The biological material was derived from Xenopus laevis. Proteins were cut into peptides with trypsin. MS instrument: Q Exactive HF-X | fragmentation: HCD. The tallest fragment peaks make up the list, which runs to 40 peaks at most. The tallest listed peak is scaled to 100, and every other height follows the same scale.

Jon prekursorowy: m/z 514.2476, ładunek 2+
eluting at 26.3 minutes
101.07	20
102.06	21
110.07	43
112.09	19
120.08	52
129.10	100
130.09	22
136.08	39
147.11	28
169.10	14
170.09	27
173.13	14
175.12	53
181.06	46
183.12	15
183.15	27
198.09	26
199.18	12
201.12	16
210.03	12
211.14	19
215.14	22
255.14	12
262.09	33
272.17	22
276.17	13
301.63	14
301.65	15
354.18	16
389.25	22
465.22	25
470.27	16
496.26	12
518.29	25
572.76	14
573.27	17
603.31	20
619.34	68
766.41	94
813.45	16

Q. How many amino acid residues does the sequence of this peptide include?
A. Number of residues: 8.

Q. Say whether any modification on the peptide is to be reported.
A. Yes. On the peptide: oxidation on M2.

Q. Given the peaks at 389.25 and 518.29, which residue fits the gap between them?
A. The residue matching the gap of 129.04 is glutamate (E), residue mass 129.04.

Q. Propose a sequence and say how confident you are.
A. NM[+15.9949]FTELTR
Match probability: 99%

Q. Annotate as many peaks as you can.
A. 102.06 [immonium E], 112.09 [immonium R-NH3], 120.08 [immonium F], 175.12 [y1], 198.09 [b2-CH4SO], 262.09 [b2], 276.17 [y2], 389.25 [y3], 518.29 [y4], 619.34 [y5], 766.41 [y6]

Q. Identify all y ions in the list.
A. y1, y2, y3, y4, y5 and y6.